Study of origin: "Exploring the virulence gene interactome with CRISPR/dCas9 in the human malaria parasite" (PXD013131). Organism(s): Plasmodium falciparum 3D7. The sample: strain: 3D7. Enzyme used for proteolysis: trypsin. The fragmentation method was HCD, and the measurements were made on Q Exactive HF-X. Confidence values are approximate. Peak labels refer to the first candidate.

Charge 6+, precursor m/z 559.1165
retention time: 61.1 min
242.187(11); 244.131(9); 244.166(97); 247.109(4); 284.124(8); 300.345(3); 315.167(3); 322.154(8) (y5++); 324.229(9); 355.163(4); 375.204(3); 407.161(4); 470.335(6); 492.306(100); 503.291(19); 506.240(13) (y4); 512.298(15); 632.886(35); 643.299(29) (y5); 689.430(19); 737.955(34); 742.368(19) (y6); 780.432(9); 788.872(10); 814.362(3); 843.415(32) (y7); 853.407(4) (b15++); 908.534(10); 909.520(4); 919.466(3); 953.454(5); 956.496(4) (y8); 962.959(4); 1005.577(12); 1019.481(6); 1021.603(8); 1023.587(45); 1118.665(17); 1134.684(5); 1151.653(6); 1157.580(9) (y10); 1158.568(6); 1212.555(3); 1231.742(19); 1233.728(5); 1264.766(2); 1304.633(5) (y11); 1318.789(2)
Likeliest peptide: IDKPDAASEDELRQHLNLFSNITVHNNMK
Confidence in the match: 0.90
Calculated mass: 3348.6521 Da; Intensity explained: 18%; Backbone bonds with an ion: 8 of 28; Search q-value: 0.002; Protein match: Small GTP-binding protein sar1 (PF3D7_0416800, Q8I1S0); Species: Plasmodium falciparum; Order taken from the database: I1-H15, L16-L18, S20-N21, N26-K29